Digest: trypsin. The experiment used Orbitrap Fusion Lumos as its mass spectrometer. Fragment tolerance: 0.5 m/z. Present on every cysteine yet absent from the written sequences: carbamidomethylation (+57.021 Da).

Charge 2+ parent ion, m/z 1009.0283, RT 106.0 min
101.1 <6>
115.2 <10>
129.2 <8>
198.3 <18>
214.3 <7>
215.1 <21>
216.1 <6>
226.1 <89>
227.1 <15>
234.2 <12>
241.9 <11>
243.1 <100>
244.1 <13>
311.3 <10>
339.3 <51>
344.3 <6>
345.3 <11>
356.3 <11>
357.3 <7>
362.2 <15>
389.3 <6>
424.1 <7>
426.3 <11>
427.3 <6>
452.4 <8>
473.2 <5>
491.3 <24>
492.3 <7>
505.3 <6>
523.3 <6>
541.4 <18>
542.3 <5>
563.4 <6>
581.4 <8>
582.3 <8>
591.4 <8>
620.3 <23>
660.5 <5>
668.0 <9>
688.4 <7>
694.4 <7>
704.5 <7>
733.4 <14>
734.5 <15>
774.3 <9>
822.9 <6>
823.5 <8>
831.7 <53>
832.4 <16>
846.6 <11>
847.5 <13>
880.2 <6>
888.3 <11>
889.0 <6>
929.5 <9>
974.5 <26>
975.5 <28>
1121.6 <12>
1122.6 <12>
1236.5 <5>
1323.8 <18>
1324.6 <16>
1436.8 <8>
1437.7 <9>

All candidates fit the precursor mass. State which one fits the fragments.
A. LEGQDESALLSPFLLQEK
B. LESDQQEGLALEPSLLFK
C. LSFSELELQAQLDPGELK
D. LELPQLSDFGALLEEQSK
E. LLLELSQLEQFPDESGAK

Answer: D (LELPQLSDFGALLEEQSK).

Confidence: 99%
Labelled peaks: 129.2: y1-18; 215.1: a2; 226.1: b2-17; 234.2: y2; 243.1: b2; 344.3: y3-18; 345.3: y3-17; 356.3: b3; 362.2: y3; 473.2: y4-18; 491.3: y4; 492.3: y4 isotope; 563.4: b5-18; 581.4: b5; 620.3: y5; 694.4: b6; 733.4: y6; 831.7: y15^2+; 846.6: y7; 888.3: y16^2+; 974.5: y9; 1121.6: y10; 1236.5: y11; 1323.8: y12; 1324.6: y12 isotope; 1436.8: y13; 1437.7: y13 isotope